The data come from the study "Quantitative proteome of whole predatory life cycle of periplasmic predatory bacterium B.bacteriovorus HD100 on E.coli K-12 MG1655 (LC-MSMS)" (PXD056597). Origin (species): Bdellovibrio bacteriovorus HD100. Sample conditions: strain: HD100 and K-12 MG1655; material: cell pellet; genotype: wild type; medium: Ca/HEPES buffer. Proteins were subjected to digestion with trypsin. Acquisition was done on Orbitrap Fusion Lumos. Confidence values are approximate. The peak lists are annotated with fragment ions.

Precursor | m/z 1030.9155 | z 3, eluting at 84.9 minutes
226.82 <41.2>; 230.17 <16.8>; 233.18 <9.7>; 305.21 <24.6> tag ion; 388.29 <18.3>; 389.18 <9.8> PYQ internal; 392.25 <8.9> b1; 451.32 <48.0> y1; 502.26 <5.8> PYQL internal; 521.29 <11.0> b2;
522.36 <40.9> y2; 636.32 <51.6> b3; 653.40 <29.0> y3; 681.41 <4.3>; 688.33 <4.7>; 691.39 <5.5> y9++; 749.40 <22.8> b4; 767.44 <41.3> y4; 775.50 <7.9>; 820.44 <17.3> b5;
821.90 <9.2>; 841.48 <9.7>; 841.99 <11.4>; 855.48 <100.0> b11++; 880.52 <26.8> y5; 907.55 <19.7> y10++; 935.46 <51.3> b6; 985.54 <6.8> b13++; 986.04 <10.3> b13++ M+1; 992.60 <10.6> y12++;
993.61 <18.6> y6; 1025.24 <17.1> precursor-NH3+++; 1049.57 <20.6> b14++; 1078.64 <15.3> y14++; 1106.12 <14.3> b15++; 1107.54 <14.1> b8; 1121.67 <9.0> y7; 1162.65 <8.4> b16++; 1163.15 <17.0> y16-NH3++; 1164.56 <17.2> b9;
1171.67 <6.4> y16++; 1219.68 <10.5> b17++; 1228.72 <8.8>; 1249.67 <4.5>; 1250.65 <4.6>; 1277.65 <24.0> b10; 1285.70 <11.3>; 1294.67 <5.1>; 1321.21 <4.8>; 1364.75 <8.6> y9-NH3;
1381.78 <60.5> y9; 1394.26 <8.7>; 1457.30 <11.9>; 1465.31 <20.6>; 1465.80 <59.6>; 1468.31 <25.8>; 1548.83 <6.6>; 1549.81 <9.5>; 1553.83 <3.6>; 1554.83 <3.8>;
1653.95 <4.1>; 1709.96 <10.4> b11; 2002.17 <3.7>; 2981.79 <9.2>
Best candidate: [+304.2071]-SEDIADATGIK[+304.2071]PYQLLNMAK[+304.2071]
How sure: high, 99%
Modified residues: a TMTpro tag on the N-terminus, a TMTpro tag on K11 and a TMTpro tag on K20
Molecular formula: C119[13C]21H231N27[15N]6O41S
Intensity explained: 71%
Protein: Outer membrane protein assembly factor BamA (Bd1493, Q6MMX9)